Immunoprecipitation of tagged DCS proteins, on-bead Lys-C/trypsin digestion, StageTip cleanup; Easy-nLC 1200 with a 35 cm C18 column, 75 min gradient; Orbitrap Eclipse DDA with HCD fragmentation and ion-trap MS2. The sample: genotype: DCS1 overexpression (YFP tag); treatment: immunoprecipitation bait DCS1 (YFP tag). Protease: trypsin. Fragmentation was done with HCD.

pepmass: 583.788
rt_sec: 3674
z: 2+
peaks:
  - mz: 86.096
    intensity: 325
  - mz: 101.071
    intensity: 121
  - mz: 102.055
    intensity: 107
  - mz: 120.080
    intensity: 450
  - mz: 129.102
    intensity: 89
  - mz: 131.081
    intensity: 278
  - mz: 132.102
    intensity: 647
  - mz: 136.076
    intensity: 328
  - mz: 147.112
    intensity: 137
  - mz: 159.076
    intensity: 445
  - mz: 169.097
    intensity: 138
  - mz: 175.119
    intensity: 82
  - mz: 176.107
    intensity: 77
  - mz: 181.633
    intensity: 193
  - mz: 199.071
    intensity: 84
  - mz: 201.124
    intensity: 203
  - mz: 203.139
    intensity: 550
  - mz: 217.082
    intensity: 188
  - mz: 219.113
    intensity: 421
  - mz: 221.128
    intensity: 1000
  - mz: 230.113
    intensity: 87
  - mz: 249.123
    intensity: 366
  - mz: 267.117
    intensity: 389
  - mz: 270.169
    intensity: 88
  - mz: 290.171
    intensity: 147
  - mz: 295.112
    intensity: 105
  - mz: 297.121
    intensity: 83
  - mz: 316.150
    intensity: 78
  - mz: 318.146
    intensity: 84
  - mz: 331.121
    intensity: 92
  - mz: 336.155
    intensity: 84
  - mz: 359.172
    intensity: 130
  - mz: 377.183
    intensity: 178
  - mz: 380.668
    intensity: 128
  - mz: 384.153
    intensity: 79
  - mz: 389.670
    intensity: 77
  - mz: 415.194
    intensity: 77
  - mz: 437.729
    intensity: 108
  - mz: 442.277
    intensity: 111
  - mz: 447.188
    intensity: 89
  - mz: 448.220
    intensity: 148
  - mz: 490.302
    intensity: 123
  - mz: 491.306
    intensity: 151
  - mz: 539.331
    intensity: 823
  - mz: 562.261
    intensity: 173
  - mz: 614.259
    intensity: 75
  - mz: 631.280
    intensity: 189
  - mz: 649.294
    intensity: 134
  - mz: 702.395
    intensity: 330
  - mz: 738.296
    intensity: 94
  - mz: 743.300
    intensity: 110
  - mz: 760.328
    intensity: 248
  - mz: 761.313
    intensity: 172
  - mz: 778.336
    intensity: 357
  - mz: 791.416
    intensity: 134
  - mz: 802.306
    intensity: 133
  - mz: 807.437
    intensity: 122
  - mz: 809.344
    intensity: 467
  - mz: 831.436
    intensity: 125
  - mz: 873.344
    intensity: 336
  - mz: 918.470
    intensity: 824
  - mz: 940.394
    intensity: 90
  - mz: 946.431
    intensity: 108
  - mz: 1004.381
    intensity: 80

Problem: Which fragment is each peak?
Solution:
- y1, 132.102
- y2, 203.139
- y3, 290.171
- b2, 249.123
- b3, 377.183
- b4, 448.220
- b5, 562.261
- b6, 649.294
- b7, 778.336
- b3-18, 359.172
- b6-18, 631.280
- b7-18, 760.328
- b7-17, 761.313
- b9-18, 946.431
- a2, 221.128
- internal SA-28, 131.081
- internal SA, 159.076
- internal SE-18, 199.071
- internal SE, 217.082
- internal TQ, 230.113
- internal SEV, 316.150
- internal TQAN, 415.194
- immonium L/I, 86.096
- immonium Q, 101.071
- immonium E, 102.055
- immonium F, 120.080

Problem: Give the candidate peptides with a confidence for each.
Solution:
1. FTQANSEVSAL [almost certain, 99%]